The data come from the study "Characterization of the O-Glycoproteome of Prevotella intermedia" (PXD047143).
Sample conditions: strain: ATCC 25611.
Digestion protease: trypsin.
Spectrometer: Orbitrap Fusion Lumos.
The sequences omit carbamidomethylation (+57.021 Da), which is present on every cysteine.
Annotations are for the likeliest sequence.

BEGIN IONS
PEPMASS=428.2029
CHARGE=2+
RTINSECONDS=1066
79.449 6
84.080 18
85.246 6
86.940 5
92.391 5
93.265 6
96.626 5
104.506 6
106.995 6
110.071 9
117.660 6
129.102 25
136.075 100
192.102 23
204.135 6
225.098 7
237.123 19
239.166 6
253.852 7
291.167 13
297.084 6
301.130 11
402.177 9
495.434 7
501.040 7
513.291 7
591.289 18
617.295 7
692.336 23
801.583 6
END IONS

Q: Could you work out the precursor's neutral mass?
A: By the relation M = (m/z − 1.00728) × 2, M is 854.391 Da.

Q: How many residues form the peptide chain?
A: 7 amino acid residues.

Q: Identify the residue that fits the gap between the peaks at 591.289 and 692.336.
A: Spacing 101.047 -> threonine (T), residue mass 101.048.

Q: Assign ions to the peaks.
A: y2 +GK (204.135); y3 +S (291.167); y5 +YH (591.289); y6 +T (692.336); y1-H2O (129.102); a2 (237.123); int(HS) (225.098); int(YH) (301.130); int(TYH) (402.177); K-NH3 immonium (84.080); H immonium (110.071); Y immonium (136.075)

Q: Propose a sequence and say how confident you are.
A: YTYHSGK
Conf.: fairly confident
Other contenders: none

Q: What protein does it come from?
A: Uncharacterized protein (PIOMA14_I_0061, A0A0S3UGH3), residues 131 to 137 (not unique: other genes encoding it, 11).

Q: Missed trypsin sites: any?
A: It has none.